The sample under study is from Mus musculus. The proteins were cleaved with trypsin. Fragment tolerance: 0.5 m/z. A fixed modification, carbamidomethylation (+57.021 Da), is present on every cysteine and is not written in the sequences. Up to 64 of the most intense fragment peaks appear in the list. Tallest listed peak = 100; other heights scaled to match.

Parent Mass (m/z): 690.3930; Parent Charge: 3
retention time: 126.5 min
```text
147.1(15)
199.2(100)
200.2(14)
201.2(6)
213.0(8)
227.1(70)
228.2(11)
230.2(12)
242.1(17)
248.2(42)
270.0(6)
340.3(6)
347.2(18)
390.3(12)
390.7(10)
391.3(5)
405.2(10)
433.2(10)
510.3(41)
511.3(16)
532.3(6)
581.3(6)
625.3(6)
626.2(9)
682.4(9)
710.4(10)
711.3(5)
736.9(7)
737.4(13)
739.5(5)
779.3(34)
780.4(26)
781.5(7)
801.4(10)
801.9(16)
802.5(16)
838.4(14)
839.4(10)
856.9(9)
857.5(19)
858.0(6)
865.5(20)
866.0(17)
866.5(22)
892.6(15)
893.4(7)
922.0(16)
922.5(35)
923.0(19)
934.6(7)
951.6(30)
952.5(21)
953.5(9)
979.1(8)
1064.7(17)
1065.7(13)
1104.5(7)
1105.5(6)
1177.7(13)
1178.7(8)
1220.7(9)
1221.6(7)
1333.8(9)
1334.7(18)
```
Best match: LLLQEVRLPDLPGN(+0.98)YVTK (near certain, 98%)
Modified residues: deamidation on N14
Formula: C95H157N23O28
Monoisotopic mass: 2068.1568 Da
Mass error: +0.2 ppm
Share of listed intensity explained: 50%
Residues the ladder does not order: V6-L8
Interpreted peaks: 147.1 (y1) | 199.2 (a2) | 227.1 (b2) | 230.2 (y2-18) | 248.2 (y2) | 340.3 (b3) | 347.2 (y3) | 390.3 (y7^2) | 510.3 (y4) | 511.3 (y4 13C) | 532.3 (b9^2) | 625.3 (y5) | 682.4 (y6) | 737.4 (y13^2) | 779.3 (y7) | 801.9 (y14^2) | 865.5 (y15^2) | 892.6 (y8) | 893.4 (y8 13C) | 922.0 (y16^2) | 1104.5 (y10) | 1177.7 (b10) | 1178.7 (b10 13C)